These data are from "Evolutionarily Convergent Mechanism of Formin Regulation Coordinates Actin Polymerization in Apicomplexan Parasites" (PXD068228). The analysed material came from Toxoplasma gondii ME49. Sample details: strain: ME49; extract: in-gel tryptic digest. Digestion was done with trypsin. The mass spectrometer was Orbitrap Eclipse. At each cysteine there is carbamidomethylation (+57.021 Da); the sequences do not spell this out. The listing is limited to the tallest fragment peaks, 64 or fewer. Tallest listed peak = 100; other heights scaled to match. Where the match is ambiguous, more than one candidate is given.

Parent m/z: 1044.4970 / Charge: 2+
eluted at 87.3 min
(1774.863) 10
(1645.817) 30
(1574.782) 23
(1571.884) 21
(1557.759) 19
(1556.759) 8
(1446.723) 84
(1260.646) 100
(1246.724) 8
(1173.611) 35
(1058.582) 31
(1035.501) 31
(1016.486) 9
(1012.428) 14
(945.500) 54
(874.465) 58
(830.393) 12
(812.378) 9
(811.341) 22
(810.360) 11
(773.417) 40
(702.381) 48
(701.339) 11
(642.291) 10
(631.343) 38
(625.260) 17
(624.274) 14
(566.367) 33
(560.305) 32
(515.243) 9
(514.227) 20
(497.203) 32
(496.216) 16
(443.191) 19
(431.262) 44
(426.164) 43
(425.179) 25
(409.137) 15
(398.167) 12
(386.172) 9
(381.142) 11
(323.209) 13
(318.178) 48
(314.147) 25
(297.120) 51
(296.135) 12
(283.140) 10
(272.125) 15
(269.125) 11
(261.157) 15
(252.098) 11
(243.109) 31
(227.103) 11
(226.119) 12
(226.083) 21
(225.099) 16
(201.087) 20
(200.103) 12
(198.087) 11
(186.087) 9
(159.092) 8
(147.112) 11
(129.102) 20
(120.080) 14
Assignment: QNAEAQWSDLATAAAEIGNK (90%)
Modifications: none
Elemental formula: C88H138N26O33
Monoisotopic mass: 2086.9920 Da
Error: -6.0 ppm
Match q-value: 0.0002
Source protein: Transmembrane protein (TGRH88_045940, A0A7J6K0G5)
Species: Toxoplasma gondii
Residues whose order the peaks leave open: Q1-N2
Fragment matches: [(129.102, "y1-H2O"), (147.112, "y1"), (159.092, "W immonium"), (186.087, "internal NA"), (200.103, "internal AQ"), (201.087, "internal AE"), (225.099, "b2-H2O"), (226.083, "b2-NH3"), (243.109, "b2"), (261.157, "y2"), (272.125, "internal AEA"), (296.135, "b3-H2O"), (297.120, "b3-NH3"), (314.147, "b3"), (318.178, "y3"), (425.179, "b4-H2O"), (426.164, "b4-NH3"), (431.262, "y4"), (443.191, "b4"), (496.216, "b5-H2O"), (497.203, "b5-NH3"), (514.227, "b5"), (560.305, "y5"), (624.274, "b6-H2O"), (625.260, "b6-NH3"), (631.343, "y6"), (642.291, "b6"), (702.381, "y7"), (773.417, "y8"), (810.360, "b7-H2O"), (811.341, "b7-NH3"), (874.465, "y9"), (945.500, "y10"), (1035.501, "parent-H2O²⁺"), (1058.582, "y11"), (1173.611, "y12"), (1260.646, "y13"), (1446.723, "y14"), (1557.759, "y15-NH3"), (1574.782, "y15"), (1645.817, "y16"), (1774.863, "y17")]